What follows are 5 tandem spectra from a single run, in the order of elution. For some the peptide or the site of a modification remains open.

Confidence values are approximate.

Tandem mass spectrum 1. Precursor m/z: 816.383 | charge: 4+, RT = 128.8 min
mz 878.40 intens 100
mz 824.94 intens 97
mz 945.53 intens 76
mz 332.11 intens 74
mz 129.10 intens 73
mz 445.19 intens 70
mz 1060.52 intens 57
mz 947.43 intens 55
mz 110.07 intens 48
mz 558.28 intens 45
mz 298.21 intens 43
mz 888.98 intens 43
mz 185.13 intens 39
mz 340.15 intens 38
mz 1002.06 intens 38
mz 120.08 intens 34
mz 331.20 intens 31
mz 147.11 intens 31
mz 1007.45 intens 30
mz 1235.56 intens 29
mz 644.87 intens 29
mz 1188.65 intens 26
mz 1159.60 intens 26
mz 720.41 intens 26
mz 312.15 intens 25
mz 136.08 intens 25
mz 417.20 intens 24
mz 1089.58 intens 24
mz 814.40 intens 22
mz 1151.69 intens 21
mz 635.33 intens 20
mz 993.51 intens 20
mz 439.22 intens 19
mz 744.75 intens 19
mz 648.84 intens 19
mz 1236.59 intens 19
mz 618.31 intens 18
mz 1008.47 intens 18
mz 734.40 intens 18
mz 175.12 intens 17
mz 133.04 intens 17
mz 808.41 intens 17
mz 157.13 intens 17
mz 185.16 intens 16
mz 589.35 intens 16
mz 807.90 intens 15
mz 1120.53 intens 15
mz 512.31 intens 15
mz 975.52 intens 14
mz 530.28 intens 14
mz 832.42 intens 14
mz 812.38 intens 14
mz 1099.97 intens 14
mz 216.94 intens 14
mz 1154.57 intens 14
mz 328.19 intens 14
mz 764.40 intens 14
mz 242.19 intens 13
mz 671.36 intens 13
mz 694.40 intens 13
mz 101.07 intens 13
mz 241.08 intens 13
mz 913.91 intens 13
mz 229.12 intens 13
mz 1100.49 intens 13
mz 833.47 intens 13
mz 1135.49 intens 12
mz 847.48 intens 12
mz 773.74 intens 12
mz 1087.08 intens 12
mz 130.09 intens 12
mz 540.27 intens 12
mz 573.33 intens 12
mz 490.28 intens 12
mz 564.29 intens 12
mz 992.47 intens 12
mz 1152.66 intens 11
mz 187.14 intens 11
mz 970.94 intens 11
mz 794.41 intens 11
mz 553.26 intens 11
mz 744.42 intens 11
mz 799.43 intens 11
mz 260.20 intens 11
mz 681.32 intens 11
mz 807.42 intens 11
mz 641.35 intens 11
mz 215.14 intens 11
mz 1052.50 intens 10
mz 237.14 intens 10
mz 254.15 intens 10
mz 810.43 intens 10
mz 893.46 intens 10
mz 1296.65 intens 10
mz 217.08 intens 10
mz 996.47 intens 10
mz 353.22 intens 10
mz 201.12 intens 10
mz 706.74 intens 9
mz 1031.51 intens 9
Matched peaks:
101.07 imm Q
110.07 imm H
120.08 imm F
129.10 y1-H2O
130.09 y1-NH3
133.04 imm C(cam)
136.08 imm Y
147.11 y1
331.20 y3
573.33 y5
618.31 y12²⁺
720.41 y6
913.91 b14²⁺
993.51 y8
1099.97 b19²⁺
1135.49 b20²⁺
Candidate peptides:
#1 KFTQC[Carbamidomethyl]N[Deamidated]IEEYHDFLNSGGGAC[Carbamidomethyl]LFNKPSK (confidence 35%)
#2 KFTQC[Carbamidomethyl]NIEEYHDFLNSGGGAC[Carbamidomethyl]LFNKPSK at M+1 (confidence 20%)
#3 KFTQC[Carbamidomethyl]NIEEYHDFLN[Deamidated]SGGGAC[Carbamidomethyl]LFNKPSK (confidence 15%)
#4 KFTQ[Deamidated]C[Carbamidomethyl]NIEEYHDFLNSGGGAC[Carbamidomethyl]LFNKPSK (confidence 5%)

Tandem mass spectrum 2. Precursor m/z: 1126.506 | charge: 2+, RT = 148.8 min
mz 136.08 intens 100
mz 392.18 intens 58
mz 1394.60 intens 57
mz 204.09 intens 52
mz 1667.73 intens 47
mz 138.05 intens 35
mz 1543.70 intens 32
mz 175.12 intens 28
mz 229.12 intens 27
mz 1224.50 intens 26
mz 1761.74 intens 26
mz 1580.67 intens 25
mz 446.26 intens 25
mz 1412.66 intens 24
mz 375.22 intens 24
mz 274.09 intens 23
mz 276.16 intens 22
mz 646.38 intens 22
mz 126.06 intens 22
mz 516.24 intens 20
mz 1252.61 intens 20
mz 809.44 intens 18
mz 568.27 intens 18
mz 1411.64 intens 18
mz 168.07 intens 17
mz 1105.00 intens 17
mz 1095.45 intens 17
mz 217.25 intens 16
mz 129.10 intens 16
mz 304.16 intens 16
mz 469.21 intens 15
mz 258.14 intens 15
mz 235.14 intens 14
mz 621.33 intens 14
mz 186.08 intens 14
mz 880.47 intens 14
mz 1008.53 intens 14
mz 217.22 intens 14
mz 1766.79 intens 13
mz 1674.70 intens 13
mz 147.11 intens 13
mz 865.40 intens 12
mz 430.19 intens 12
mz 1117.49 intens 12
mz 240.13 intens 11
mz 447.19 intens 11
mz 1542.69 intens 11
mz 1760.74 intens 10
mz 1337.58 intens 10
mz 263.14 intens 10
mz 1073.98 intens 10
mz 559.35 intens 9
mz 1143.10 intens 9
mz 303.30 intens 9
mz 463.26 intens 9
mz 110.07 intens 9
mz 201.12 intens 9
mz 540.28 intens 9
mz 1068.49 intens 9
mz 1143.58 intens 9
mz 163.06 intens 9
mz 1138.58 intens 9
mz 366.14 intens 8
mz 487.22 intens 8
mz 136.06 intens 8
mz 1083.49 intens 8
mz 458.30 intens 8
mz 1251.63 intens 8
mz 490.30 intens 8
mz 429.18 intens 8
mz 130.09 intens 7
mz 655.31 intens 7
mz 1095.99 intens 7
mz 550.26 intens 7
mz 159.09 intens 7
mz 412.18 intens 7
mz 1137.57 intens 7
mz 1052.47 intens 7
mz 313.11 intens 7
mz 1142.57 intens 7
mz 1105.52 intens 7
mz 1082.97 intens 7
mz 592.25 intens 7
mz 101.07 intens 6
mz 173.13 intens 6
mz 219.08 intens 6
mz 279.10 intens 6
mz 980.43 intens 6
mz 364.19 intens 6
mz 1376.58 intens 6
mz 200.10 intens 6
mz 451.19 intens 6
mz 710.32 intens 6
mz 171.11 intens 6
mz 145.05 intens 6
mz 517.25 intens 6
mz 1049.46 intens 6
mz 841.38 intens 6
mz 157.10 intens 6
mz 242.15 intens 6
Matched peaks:
101.07 imm Q
129.10 y1-H2O
130.09 y1-NH3
136.08 imm Y
147.11 y1
201.12 a2
229.12 b2
258.14 y2-H2O
276.16 y2
364.19 a3
375.22 y3
392.18 b3
446.26 y4
559.35 y5
646.38 y6
809.44 y7
880.47 y8
1008.53 y9
1117.49 prec-NH3²⁺
1137.57 y10
1251.63 y11
1394.60 y12-NH3
1411.64 y12
1542.69 y13
1543.70 y13 13C
1760.74 y15
1761.74 y15 13C
Candidate peptides:
#1 LDYVSMMC[Carbamidomethyl]NEQAYSLAVEK at M+1 (confidence 40%)
#2 LDYVSMMC[Carbamidomethyl]N[Deamidated]EQAYSLAVEK (confidence 20%)

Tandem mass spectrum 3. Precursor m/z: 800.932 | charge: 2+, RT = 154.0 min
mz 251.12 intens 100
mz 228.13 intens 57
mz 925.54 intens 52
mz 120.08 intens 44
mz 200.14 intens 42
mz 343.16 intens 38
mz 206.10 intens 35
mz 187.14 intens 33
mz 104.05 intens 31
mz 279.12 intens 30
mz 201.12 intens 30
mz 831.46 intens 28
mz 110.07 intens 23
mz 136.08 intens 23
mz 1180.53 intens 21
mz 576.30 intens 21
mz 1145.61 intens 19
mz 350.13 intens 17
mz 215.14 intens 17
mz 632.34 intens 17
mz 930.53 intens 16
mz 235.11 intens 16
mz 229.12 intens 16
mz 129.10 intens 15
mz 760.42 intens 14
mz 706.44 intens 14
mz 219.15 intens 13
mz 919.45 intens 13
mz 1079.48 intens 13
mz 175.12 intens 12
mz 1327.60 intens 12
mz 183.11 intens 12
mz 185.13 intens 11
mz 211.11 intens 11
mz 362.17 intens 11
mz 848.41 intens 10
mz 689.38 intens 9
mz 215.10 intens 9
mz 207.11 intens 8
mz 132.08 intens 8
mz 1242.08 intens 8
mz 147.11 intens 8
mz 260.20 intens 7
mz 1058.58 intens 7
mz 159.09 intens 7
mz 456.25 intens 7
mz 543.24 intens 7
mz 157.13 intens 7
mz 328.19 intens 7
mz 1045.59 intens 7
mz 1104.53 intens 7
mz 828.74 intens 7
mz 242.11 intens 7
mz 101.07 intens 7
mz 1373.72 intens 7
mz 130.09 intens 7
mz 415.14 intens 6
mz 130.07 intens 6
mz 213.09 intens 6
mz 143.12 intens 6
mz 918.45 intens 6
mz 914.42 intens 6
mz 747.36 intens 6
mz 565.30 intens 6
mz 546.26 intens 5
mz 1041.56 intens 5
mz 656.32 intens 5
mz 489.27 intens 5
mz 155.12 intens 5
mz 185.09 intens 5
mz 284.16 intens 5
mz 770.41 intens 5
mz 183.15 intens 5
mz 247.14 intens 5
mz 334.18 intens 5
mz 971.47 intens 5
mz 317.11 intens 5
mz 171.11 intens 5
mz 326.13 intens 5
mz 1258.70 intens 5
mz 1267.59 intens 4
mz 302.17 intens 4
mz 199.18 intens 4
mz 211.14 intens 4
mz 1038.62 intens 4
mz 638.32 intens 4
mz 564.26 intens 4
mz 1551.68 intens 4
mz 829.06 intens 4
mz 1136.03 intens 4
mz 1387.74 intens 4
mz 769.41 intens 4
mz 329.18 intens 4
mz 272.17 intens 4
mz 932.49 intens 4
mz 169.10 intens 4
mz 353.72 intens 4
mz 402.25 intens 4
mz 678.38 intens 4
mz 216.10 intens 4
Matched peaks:
101.07 imm Q
129.10 y1-H2O
130.09 y1-NH3
147.11 y1
200.14 a2
211.11 b2-NH3
228.13 b2
260.20 y2
317.11 internal-SND
326.13 b3-NH3
329.18 internal-LSQ
343.16 b3
456.25 b4
489.27 y4
576.30 y5
689.38 y6
760.42 y7
770.41 b7
831.46 y8
930.53 y9
1041.56 y10-NH3
1058.58 y10
1145.61 y11
1258.70 y12
1373.72 y13
Candidate peptides:
#1 NLDLSQVAAISNDLK (confidence 99%)
Modifications: none
Elemental formula: C68H117N19O25
Explained intensity: 28%
Bond coverage: 12 of 14
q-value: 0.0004

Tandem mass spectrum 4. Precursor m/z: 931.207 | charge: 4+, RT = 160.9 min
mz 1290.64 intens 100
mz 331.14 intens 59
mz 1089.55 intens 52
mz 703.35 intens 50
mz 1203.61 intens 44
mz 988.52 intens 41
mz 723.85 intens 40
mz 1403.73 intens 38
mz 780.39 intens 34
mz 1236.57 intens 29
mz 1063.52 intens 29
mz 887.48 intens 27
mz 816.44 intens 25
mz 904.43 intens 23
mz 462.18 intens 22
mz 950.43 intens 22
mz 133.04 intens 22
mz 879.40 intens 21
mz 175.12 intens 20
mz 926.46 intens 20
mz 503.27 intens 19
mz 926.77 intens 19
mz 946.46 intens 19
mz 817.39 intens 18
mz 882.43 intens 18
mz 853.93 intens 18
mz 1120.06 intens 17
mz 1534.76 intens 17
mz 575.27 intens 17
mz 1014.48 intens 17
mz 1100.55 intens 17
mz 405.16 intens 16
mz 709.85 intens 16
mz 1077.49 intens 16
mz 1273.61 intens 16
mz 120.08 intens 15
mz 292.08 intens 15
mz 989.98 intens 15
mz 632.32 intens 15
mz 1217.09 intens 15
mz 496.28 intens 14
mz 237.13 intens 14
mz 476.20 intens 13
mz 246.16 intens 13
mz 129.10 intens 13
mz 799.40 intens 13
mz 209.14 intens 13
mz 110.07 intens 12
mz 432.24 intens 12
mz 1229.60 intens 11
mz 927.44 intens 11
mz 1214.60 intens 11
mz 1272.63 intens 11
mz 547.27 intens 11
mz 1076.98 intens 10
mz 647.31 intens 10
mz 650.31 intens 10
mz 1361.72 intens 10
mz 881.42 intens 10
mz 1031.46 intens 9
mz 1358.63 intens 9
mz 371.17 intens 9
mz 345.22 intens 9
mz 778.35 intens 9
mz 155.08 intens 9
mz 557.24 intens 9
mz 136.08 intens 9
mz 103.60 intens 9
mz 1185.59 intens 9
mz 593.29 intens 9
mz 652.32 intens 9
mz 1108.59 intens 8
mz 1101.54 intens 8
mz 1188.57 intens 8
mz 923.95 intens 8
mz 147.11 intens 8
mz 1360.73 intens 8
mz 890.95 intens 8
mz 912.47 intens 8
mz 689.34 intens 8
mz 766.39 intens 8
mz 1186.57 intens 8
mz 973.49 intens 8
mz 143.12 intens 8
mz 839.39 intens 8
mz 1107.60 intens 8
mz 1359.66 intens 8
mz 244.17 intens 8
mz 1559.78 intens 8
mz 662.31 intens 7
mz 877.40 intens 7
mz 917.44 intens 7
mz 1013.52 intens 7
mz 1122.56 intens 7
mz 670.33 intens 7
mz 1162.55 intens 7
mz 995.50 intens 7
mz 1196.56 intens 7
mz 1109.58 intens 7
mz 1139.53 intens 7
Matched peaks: none
Candidate peptides: unknown

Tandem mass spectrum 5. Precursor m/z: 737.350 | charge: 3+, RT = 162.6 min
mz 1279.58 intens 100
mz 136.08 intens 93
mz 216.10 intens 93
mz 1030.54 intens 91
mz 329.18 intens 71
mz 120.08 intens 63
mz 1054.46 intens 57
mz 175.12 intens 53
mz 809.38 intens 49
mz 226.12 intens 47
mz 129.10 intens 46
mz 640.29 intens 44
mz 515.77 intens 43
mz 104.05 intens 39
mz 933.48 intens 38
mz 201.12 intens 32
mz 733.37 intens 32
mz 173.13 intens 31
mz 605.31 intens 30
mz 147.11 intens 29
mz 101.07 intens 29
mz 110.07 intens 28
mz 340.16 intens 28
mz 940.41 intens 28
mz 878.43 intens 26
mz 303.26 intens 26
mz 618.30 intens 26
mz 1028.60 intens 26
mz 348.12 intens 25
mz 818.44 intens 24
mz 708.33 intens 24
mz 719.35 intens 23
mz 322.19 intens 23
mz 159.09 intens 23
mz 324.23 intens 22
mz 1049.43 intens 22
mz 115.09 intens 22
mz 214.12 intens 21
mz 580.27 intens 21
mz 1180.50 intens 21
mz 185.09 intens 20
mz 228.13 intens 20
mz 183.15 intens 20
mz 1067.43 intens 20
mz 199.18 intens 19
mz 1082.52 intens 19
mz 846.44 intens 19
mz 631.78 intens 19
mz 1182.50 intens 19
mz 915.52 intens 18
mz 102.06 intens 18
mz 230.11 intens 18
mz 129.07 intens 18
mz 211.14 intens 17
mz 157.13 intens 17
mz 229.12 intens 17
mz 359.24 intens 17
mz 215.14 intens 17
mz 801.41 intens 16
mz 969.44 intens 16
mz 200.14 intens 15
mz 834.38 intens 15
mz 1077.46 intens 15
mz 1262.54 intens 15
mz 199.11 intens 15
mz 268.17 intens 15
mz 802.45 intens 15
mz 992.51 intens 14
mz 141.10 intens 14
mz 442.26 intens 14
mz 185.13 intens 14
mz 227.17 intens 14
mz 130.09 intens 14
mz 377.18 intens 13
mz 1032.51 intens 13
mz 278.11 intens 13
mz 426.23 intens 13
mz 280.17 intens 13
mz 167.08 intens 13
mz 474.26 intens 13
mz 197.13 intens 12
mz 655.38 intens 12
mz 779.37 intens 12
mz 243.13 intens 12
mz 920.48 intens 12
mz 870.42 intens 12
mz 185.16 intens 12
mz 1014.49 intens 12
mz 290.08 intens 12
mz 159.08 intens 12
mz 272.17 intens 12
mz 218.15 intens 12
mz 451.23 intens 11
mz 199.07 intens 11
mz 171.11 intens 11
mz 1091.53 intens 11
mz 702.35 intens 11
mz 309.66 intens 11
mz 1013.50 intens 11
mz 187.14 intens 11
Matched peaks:
101.07 imm Q
104.05 imm M
110.07 imm H
136.08 imm Y
175.12 y1
324.23 internal-LLP
329.18 internal-SLQ
359.24 y3
426.23 internal-PSLQ
474.26 y4
515.77 y9²⁺
605.31 y5
733.37 y6
933.48 y8
969.44 b9-H3PO4
1013.50 y9-NH3
1030.54 y9
1067.43 b9
1082.52 b10-H3PO4
1180.50 b10
Candidate peptides:
#1 SNS[Phospho]PTHYSLLPSLQMDALR (confidence 60%)
#2 S[Phospho]NSPTHYSLLPSLQMDALR (confidence 25%)
#3 SNSPT[Phospho]HYSLLPSLQMDALR (confidence 5%)

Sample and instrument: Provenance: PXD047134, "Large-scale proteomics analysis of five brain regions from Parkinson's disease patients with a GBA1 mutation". The sample was sourced from Homo sapiens. The sample: material: brain tissue; clinical group: idiopathic Parkinson's disease. The peptides come from proteins digested with trypsin. The fragmentation method was HCD, and the measurements were made on Q Exactive HF.